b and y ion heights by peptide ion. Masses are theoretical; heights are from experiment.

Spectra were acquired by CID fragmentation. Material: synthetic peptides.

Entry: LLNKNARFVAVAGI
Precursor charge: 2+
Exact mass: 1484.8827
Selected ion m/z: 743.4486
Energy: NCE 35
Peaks
227.175=2.00 b2
260.160=3.00 y3
341.218=4.00 b3
359.229=3.00 y4
405.751=1.00 b7 2+
430.266=4.00 y5
469.313=3.00 b4
479.285=3.00 b8 2+
529.334=9.00 y6
564.338=35.01 b10 2+
573.343=4.00 y11 2+
583.356=3.00 b5
613.872=100.00 b11 2+
630.365=24.00 y12 2+
649.391=73.00 b12 2+
654.393=4.00 b6
676.403=2.00 y7
677.901=42.99 b13 2+
686.907=17.00 y13 2+
810.494=6.00 b7
832.504=3.00 y8
903.541=6.00 y9
957.563=6.00 b8
1017.584=18.01 y10
1056.631=23.00 b9
1127.668=16.00 b10
1145.679=3.00 y11
1226.737=9.00 b11
1259.722=3.00 y12
1297.774=1.00 b12

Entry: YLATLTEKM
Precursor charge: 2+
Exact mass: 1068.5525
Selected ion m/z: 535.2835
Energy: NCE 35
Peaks
277.155=62.01 b2
278.153=13.00 y2
348.192=9.00 b3
361.691=1.00 y6 2+
397.210=1.00 y7 2+
407.196=20.00 y3
449.239=8.00 b4
453.752=1.00 y8 2+
460.758=25.00 b8 2+
508.244=64.99 y4
562.324=11.00 b5
621.328=15.00 y5
663.371=21.00 b6
722.375=22.00 y6
792.414=12.00 b7
793.412=100.00 y7
906.496=6.00 y8
920.509=18.99 b8

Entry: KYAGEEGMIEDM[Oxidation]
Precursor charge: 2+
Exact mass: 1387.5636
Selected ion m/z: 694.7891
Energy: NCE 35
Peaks
281.080=29.00 y2
292.166=2.00 b2
363.203=7.00 b3
410.123=21.00 y3
420.224=2.00 b4
490.231=1.00 b9 2+
523.207=37.01 y4
549.267=22.00 b5
554.753=1.00 b10 2+
612.266=13.00 b11 2+
654.247=6.00 y5
678.309=29.00 b6
711.269=13.00 y6
735.331=5.00 b7
840.311=18.01 y7
866.371=58.01 b8
969.354=3.00 y8
979.455=100.00 b9
1026.375=14.00 y9
1097.413=8.00 y10
1108.498=54.98 b10
1223.525=27.00 b11

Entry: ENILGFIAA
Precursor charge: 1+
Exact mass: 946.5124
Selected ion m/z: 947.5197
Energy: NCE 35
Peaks
421.245=3.39 y4
527.282=8.47 b5
591.350=3.39 y6
674.351=28.81 b6
704.434=3.39 y7
787.435=91.50 b7
858.472=100.00 b8

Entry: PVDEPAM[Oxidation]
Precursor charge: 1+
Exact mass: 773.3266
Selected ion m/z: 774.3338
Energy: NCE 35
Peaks
237.090=5.00 y2
312.155=11.00 b3
334.143=100.00 y3
441.198=38.99 b4
463.186=4.00 y4
538.251=7.00 b5
578.213=9.00 y5
609.288=48.00 b6
677.281=2.00 y6

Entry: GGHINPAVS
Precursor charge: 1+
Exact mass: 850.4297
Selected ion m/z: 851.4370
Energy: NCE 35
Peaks
252.109=1.00 b3
365.193=4.00 b4
479.236=18.99 b5
487.251=3.00 y5
576.289=1.00 b6
600.335=2.00 y6
647.326=7.00 b7
737.394=5.00 y7
746.394=100.00 b8

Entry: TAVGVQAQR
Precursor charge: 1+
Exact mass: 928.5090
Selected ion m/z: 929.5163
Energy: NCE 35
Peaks
272.160=12.70 b3
303.178=23.80 y2
329.182=38.09 b4
374.215=39.67 y3
428.250=61.91 b5
502.273=47.61 y4
556.309=41.26 b6
601.342=50.78 y5
627.346=74.61 b7
658.363=100.00 y6
755.405=57.13 b8
757.432=65.09 y7
828.469=95.21 y8

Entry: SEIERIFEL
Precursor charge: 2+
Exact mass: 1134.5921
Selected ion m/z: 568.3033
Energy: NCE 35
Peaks
217.082=11.00 b2
261.145=11.00 y2
330.166=5.00 b3
408.213=14.00 y3
438.235=6.00 b7 2+
459.209=4.00 b4
460.266=12.00 y7 2+
502.756=100.00 b8 2+
521.297=5.00 y4
524.787=3.00 y8 2+
615.310=10.00 b5
677.398=7.00 y5
728.394=30.00 b6
806.441=14.00 y6
875.462=48.00 b7
919.525=24.00 y7
1004.505=25.00 b8

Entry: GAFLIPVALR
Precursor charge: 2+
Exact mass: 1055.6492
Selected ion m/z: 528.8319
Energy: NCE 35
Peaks
276.134=8.00 b3
288.203=2.00 y2
389.218=22.00 b4
458.309=1.00 y4
464.803=18.99 y8 2+
500.321=4.00 y9 2+
502.302=81.98 b5
555.361=100.00 y5
668.445=34.01 y6
769.461=2.00 b8
781.529=10.00 y7
882.545=1.00 b9